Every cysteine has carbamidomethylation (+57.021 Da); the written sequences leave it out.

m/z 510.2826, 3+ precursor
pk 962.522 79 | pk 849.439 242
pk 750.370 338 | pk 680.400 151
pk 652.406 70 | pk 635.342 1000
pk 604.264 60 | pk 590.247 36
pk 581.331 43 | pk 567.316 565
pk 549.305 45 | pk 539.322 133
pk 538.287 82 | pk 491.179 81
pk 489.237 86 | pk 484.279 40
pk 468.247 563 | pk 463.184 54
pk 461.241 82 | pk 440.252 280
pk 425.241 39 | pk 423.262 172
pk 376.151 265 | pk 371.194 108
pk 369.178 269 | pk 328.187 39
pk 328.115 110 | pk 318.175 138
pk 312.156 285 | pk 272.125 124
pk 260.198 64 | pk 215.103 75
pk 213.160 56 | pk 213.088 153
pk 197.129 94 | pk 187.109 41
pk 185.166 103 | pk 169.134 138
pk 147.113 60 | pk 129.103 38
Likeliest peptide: PVDGVVLVDPDYLK - 99%
Mods: none | Formula: C71H113N15O22 | Precursor mass error: +4.9 ppm | From protein: Beta-arrestin-2 (ARRB2, P32121) | Species: Homo sapiens | Neutral mass: 1527.826 Da
Peak assignments: y1-H2O = 129.10, y1 = 147.11, a2 = 169.13, internal-VL-CO = 185.17, internal-VD-CO = 187.11, b2 = 197.13, internal-DP = 213.09, internal-VL = 213.16, internal-VD = 215.10, y2 = 260.20, internal-VDG = 272.13, b3 = 312.16, y5^2 = 318.18, internal-DPD = 328.12, internal-LVD = 328.19, b4 = 369.18, internal-VDGV = 371.19, internal-PDY = 376.15, y3 = 423.26, internal-LVDP = 425.24, a5 = 440.25, b5 = 468.25, internal-PDYL = 489.24, internal-DPDY = 491.18, y4 = 538.29, a6 = 539.32, b6-H2O = 549.31, b6 = 567.32, y5 = 635.34, a7 = 652.41, b7 = 680.40, y6 = 750.37, y7 = 849.44, y8 = 962.52

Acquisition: Sample origin: Homo sapiens. Fragmentation = HCD.